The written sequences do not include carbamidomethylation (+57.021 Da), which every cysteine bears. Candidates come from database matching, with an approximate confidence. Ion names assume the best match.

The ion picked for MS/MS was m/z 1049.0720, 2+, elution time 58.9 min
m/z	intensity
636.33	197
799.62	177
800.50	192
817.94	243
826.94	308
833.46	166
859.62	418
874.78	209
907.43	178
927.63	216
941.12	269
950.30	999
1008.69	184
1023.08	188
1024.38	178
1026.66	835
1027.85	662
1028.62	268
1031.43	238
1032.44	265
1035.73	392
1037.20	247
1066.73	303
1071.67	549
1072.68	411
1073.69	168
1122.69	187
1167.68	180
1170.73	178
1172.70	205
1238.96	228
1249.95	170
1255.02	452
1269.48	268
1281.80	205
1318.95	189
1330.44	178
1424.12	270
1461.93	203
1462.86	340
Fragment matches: 636.33 is b6, 799.62 is b7, 859.62 is y9, 927.63 is b8, 1008.69 is b9-18, 1026.66 is b9, 1027.85 is b9 isotope, 1071.67 is y11, 1072.68 is y11 isotope, 1170.73 is y12, 1281.80 is y13-17, 1461.93 is y14
Call: LNTVAHYQVPDGSVVALVSK - good
Chemical formula: C94H153N25O29
Calculated monoisotopic mass: 2096.1266 Da
Share of listed intensity explained: 36%
Bond coverage: 5 of 19
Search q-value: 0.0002

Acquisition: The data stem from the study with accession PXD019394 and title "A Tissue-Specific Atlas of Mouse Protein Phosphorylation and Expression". Species sampled: Mus musculus. The sample: run type: fraction series; material: brain; extract: whole proteome, in-gel tryptic digest; fraction: 3. Digested with trypsin. Acquired on LTQ Orbitrap with CID. The fragment scans are low resolution (about ±0.5 m/z).